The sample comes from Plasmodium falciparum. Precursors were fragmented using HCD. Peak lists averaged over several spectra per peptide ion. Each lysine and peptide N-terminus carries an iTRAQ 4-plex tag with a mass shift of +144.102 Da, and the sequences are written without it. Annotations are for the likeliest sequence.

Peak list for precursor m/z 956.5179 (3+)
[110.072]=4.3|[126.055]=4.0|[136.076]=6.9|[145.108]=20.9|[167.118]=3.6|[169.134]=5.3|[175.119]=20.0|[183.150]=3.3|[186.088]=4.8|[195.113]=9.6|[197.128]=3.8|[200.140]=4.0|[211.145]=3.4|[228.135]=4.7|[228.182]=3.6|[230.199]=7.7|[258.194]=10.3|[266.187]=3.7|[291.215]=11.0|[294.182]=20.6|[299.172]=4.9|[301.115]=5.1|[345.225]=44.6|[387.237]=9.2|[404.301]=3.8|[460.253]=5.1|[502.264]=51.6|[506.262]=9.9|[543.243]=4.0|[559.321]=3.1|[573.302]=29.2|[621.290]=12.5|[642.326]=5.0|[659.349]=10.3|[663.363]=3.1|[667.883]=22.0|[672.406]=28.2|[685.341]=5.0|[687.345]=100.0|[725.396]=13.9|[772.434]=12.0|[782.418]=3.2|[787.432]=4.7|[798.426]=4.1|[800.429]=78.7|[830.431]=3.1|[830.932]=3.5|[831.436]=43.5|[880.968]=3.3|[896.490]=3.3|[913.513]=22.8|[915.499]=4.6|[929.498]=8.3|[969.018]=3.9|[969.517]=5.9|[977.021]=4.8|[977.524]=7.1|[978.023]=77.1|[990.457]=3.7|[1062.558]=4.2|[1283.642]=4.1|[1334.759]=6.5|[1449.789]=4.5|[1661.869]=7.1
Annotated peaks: 145.108 intact tag | 167.118 internal PP-CO | 169.134 internal PV-CO | 175.119 y_1 | 183.150 internal IP-CO | 186.088 internal AN | 195.113 internal PP | 197.128 internal PV | 200.140 internal NL-CO | 211.145 internal IP | 228.135 internal NL | 230.199 a_1 | 258.194 b_1 | 294.182 internal PPV | 299.172 internal ANL | 301.115 internal DAN | 345.225 y_3 | 387.237 b_2 | 460.253 y_4 | 502.264 b_3 | 506.262 internal PPVPD | 559.321 y_5 | 573.302 b_4 | 621.290 internal PPVPDD | 659.349 a_5 | 663.363 internal DKFQ | 667.883 y_10 2+ | 672.406 y_6 | 687.345 b_5 | 725.396 y_11 2+ | 772.434 a_6 | 782.418 b_6-H2O | 787.432 y_7 | 800.429 b_6 | 831.436 y_13 2+ | 880.968 y_14 2+ | 896.490 b_7-NH3 | 913.513 b_7 | 915.499 y_8 | 929.498 y_15 2+ | 969.018 y_16-H2O 2+ | 969.517 y_16-NH3 2+ | 978.023 y_16 2+ | 1062.558 y_9 | 1334.759 y_10 | 1449.789 y_11 | 1661.869 y_13
Rank 1: IEDANLIPPVPDDKFQDLVDAVR
Probability: 0.99
Modifications: only the fixed ones; Matched intensity: 90%; Backbone bonds with an ion: 20 of 22